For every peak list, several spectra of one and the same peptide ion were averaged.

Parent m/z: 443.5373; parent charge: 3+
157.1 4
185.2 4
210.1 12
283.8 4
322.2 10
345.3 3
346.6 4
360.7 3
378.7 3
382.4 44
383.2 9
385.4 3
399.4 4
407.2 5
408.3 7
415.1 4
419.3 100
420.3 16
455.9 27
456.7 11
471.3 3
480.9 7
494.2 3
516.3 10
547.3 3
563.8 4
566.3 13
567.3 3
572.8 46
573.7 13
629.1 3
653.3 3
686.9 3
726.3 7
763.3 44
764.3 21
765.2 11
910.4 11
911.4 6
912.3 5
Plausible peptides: {"DKECALCFTNGK": "85%"}
Modifications: none
Formula: C55H89N15O19S2
Monoisotopic mass: 1327.5901 Da
Protein match: Ribosomal protein S12 methylthiotransferase accessory factor YcaO (ycaO, P75838)
Position in protein: 50-61
Annotation:
157.1 4 ?
185.2 4 ?
210.1 12 y4 2+
283.8 4 y5 2+
322.2 10 ?
345.3 3 a3
346.6 4 ?
360.7 3 ?
378.7 3 ?
382.4 44 b7 2+
383.2 9 ?
385.4 3 ?
399.4 4 ?
407.2 5 ?
408.3 7 ?
415.1 4 ?
419.3 100 y4
420.3 16 y4 isotope
455.9 27 b8 2+
456.7 11 ?
471.3 3 ?
480.9 7 ?
494.2 3 ?
516.3 10 ?
547.3 3 b5
563.8 4 ?
566.3 13 y5
567.3 3 y5 isotope
572.8 46 ?
573.7 13 ?
629.1 3 ?
653.3 3 ?
686.9 3 ?
726.3 7 ?
763.3 44 b7
764.3 21 b7 isotope
765.2 11 ?
910.4 11 b8
911.4 6 b8 isotope
912.3 5 ?

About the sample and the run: Sample organism: Escherichia coli. Ion dissociation was performed by CID. Low-resolution MS/MS; allow 0.5 m/z on fragment masses.